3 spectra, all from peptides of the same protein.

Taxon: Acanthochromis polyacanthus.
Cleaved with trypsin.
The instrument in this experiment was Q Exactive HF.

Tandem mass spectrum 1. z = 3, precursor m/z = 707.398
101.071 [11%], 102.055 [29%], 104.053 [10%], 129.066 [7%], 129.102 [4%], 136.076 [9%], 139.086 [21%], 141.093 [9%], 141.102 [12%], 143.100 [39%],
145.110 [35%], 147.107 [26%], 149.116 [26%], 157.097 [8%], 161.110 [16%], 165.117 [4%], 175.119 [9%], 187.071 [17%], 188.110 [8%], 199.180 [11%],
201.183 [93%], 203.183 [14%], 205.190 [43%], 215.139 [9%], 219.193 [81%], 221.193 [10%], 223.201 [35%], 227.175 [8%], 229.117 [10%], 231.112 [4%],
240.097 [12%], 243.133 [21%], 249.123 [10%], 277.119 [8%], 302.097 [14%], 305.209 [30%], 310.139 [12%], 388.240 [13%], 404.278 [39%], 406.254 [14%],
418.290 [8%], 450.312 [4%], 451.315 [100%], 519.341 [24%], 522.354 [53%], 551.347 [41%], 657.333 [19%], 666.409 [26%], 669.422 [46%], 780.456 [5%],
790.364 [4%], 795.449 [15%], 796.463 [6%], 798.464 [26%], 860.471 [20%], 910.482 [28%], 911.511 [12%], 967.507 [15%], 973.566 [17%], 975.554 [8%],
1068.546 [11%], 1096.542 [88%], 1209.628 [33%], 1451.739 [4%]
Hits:
1. [iTRAQ8plex]-TLFEDGELLEFAK[iTRAQ8plex] | confident, 99%
Peak labels:
451.315: y1
522.354: y2
669.422: y3
798.464: y4
406.254: b1
519.341: b2
666.409: b3
795.449: b4
910.482: b5
967.507: b6
1096.542: b7
1209.628: b8
1451.739: b10
780.456: y4-H2O
1068.546: a7
302.097: int. EDG
102.055: imm. E
305.209: tag ion

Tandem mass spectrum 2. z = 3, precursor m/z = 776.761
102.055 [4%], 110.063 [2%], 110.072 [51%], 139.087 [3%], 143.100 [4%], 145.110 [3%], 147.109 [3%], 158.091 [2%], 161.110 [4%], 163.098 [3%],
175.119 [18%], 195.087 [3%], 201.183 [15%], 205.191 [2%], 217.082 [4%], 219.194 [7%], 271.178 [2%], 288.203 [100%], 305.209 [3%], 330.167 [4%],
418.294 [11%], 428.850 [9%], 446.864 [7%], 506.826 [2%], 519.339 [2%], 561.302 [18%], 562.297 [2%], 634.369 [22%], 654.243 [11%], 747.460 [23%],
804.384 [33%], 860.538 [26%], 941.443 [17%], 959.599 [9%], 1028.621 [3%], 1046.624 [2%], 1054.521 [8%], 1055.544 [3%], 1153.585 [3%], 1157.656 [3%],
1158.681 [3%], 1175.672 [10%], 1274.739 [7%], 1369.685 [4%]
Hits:
1. [iTRAQ8plex]-LTDIIVSEVLHGADGTDIR | confident, 99%
Peak labels:
175.119: y1
288.203: y2
561.302: y5
804.384: y8
941.443: y9
1054.521: y10
1153.585: y11
1369.685: y13
418.294: b1
519.339: b2
634.369: b3
747.460: b4
860.538: b5
959.599: b6
1046.624: b7
1175.672: b8
1274.739: b9
158.091: y1-NH3
271.178: y2-NH3
1028.621: b7-H2O
1157.656: b8-H2O
195.087: int. HG
217.082: int. TD
330.167: int. TDI
102.055: imm. E
110.072: imm. H

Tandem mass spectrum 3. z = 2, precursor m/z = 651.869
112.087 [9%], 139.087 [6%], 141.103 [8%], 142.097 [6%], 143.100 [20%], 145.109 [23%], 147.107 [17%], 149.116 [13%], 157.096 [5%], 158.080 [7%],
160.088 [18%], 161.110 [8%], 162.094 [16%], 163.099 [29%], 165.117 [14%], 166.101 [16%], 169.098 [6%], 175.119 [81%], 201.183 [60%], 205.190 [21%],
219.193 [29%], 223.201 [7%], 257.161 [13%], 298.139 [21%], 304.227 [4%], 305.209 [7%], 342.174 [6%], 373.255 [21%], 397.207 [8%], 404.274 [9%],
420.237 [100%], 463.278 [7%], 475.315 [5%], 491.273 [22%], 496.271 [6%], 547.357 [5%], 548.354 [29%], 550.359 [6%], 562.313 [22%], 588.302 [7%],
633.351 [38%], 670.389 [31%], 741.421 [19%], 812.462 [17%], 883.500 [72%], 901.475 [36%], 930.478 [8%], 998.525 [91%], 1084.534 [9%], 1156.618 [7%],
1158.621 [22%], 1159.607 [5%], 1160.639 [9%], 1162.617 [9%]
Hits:
1. [iTRAQ8plex]-DAAAPAEVVR | confident, 99%
Peak labels:
175.119: y1
373.255: y3
670.389: y6
741.421: y7
812.462: y8
883.500: y9
420.237: b1
491.273: b2
562.313: b3
633.351: b4
930.478: b7
257.161: y2-NH3
463.278: a2
141.103: int. AP-CO
169.098: int. AP
298.139: int. PAE
397.207: int. PAEV
112.087: imm. R-NH3

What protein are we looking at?
N-acetyltaurine hydrolase (A0A3Q1F0R4).

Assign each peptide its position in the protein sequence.
LTDIIVSEVLHGADGTDIR (145-163), DAAAPAEVVR (205-214), TLFEDGELLEFAK (234-246).

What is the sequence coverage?
12% of the sequence (42 out of 349 residues).